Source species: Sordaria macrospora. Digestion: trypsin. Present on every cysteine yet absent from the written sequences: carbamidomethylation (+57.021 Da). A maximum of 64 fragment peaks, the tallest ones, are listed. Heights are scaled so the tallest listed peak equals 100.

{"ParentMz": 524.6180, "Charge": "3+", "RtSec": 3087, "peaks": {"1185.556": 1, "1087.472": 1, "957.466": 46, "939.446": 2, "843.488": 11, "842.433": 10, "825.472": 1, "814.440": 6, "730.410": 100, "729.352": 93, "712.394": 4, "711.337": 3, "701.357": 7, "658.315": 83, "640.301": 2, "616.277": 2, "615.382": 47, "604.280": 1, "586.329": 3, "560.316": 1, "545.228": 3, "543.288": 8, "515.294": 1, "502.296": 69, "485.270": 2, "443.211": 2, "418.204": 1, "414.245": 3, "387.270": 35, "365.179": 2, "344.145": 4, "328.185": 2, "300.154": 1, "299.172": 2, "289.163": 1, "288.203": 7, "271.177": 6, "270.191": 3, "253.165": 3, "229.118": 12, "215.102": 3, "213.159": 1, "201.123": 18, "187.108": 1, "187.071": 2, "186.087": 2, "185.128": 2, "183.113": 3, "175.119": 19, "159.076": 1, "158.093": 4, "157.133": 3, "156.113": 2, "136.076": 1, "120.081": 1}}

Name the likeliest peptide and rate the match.
IRGSEDALDIDVLR (99%)

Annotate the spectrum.
175.119 y1, 288.203 y2, 387.270 y3, 502.296 y4, 615.382 y5, 730.410 y6, 843.488 y7, 270.191 b2, 414.245 b4, 543.288 b5, 658.315 b6, 729.352 b7, 365.179 b7 2+, 842.433 b8, 957.466 b9, 158.093 y1-NH3, 271.177 y2-NH3, 485.270 y4-NH3, 712.394 y6-H2O, 253.165 b2-NH3, 640.301 b6-H2O, 711.337 b7-H2O, 939.446 b9-H2O, 515.294 a5, 701.357 a7, 814.440 a8, 157.133 int. AL-CO, 159.076 int. DA-CO, 185.128 int. AL, 187.071 int. DA, 187.108 int. DV-CO, 201.123 int. LD-CO, 213.159 int. VL, 215.102 int. DV, 229.118 int. LD, 300.154 int. DAL, 328.185 int. IDV, 344.145 int. DID, 443.211 int. DIDV